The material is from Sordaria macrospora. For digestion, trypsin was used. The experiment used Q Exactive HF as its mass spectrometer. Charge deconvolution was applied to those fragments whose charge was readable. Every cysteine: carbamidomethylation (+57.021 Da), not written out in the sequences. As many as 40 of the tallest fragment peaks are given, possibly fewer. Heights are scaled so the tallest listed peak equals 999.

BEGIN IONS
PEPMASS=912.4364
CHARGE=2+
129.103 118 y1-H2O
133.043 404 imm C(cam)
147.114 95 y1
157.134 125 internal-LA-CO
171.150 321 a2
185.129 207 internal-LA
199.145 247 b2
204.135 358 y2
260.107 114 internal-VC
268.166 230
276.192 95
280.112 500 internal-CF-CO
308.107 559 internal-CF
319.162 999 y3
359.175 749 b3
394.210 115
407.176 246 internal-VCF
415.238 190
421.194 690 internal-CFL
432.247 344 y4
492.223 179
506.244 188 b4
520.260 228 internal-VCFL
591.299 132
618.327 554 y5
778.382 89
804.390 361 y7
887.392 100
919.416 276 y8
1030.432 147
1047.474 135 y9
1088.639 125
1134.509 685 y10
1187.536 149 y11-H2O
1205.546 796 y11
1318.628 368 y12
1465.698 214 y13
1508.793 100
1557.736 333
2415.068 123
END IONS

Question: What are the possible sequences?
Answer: VVCFLASQDGEWIN(deam)GK 0.99

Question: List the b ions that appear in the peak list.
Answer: b2, b3 and b4.